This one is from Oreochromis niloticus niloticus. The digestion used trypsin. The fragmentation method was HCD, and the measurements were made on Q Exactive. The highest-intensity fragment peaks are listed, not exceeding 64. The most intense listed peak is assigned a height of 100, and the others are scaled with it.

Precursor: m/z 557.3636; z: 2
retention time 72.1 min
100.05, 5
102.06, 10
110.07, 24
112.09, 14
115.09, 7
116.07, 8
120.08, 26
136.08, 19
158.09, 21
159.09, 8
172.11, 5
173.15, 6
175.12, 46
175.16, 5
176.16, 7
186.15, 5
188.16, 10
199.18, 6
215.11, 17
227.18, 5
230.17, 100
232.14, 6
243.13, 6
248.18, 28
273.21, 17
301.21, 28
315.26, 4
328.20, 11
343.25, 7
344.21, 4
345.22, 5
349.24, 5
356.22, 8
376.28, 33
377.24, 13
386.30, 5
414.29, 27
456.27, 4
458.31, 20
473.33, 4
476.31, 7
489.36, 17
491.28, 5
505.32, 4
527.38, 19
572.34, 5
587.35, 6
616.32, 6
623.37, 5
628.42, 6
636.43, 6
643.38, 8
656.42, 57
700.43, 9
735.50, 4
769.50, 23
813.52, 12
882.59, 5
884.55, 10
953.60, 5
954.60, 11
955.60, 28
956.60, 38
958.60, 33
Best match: (+229.16)-ALIEILGR - firm, 99%
Mods: a TMT 6/10/11-plex tag on the N-terminus
Formula: C48[13C]4H93N12[15N]O13
Precursor error: +0.5 ppm
Cleavages seen: 7 of 7
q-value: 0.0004
Source protein: Hydroxyacylglutathione hydrolase, mitochondrial (HAGH, I3KKQ9)
Species: Oreochromis niloticus
Observed mass: 1112.713 Da
Fragment ions: y1 175.12, y2 232.14, y3 345.22, y4 458.31, y5 587.35, y6 700.43, y7 813.52, b1 301.21, b2 414.29, b3 527.38, b4 656.42, b5 769.50, b6 882.59, y1-NH3 158.09, y2-NH3 215.11, y3-NH3 328.20, a1 273.21, a2 386.30, a4 628.42, internal-LIE 356.22, immonium E 102.06, immonium R-NH3 112.09, tag ion 230.17